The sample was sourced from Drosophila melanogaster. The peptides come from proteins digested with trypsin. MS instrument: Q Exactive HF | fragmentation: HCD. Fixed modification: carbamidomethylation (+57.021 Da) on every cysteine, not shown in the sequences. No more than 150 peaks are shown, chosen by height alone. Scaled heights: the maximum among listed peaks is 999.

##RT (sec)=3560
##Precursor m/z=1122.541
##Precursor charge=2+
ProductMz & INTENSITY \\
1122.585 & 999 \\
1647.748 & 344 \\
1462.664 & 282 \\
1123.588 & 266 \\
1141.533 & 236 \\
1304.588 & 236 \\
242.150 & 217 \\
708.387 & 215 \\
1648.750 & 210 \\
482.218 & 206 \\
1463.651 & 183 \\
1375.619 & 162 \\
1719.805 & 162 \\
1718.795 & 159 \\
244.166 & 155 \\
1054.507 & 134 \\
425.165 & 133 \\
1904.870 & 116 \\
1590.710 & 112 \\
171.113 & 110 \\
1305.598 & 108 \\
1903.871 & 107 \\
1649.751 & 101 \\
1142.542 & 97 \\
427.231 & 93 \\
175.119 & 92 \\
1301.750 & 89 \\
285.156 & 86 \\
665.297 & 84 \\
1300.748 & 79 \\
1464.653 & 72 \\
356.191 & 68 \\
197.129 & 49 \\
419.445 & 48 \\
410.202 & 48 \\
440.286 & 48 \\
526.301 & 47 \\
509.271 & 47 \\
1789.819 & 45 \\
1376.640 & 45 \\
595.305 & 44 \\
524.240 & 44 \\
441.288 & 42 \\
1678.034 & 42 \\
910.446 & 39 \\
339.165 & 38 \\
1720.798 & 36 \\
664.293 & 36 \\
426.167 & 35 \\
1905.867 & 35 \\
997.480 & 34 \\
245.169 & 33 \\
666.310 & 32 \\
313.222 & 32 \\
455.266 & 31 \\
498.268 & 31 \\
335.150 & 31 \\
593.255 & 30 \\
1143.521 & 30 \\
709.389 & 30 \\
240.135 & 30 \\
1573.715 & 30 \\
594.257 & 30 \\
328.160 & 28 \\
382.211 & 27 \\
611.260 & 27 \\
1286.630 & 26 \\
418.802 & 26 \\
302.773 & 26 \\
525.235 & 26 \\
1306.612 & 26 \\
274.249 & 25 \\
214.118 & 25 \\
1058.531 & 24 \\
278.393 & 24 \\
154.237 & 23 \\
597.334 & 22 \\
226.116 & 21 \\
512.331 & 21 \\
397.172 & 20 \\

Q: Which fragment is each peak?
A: 175.119 [y1] | 335.150 [y2] | 482.218 [y3] | 595.305 [y4] | 708.387 [y5] | 910.446 [y7] | 997.480 [y8] | 1054.507 [y9] | 1141.533 [y10] | 1304.588 [y11] | 1375.619 [y12] | 1462.664 [y13] | 1590.710 [y14] | 1647.748 [y15] | 1718.795 [y16] | 1789.819 [y17] | 1903.871 [y18] | 171.113 [b2] | 242.150 [b3] | 455.266 [b5] | 526.301 [b6] | 597.334 [b7] | 1573.715 [y14-17] | 509.271 [b6-17] | 214.118 [VN internal] | 285.156 [AVN internal] | 328.160 [AAGQ internal] | 356.191 [AAVN internal] | 709.389 [y5 iso1] | 1142.542 [y10 iso1] | 1305.598 [y11 iso1] | 1306.612 [y11 iso2] | 1648.750 [y15 iso1] | 1649.751 [y15 iso2] | 1719.805 [y16 iso1] | 1720.798 [y16 iso2] | 1904.870 [y18 iso1] | 1905.867 [y18 iso2]

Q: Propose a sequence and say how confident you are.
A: VAAVNAAGQSAYSGSSDLIFCR
How sure: near certain

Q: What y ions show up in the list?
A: y1, y2, y3, y4, y5, y7, y8, y9, y10, y11, y12, y13, y14, y15, y16, y17 and y18.

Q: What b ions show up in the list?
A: b2, b3, b5, b6 and b7.

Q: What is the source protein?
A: Bent, isoform F (bt, D1YSG0), residues 6828 to 6849.

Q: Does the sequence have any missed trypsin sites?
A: There are none.